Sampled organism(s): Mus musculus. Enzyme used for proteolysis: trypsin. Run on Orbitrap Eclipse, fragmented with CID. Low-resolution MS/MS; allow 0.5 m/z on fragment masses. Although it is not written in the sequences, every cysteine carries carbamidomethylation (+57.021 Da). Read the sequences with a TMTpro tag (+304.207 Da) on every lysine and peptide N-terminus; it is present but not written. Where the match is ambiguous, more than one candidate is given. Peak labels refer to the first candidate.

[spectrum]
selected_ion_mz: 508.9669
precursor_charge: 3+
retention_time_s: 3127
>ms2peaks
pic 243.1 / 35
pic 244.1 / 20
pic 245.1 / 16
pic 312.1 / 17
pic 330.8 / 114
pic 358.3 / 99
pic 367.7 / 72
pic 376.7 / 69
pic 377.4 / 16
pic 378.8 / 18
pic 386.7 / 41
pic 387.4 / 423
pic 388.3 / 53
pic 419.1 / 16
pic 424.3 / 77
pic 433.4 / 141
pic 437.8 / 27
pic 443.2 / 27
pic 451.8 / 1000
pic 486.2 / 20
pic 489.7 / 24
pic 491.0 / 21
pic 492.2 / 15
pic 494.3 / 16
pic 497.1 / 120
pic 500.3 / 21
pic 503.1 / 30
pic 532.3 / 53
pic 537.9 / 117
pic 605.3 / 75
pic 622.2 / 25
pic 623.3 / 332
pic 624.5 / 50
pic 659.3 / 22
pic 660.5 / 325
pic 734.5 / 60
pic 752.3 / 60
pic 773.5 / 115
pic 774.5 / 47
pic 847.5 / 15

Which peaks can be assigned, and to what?
b3++ at 330.8, y4-H2O++ at 367.7, y4++ at 376.7, b4++ at 387.4, y5++ or y1-H2O+ at 433.4, b5++ at 451.8, y6++ at 497.1, b6-H2O++ at 500.3, prec-H2O+++ at 503.1, b2+ at 532.3, b7++ at 537.9, y3-H2O+ at 605.3, y3+ at 623.3, y3+ isotope at 624.5, b3+ at 660.5, y4+ at 752.3, b4+ at 773.5, b4+ isotope at 774.5

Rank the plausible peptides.
NIQLEDGK
How sure: near certain

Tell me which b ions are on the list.
b2, b3, b4, b5 and b7.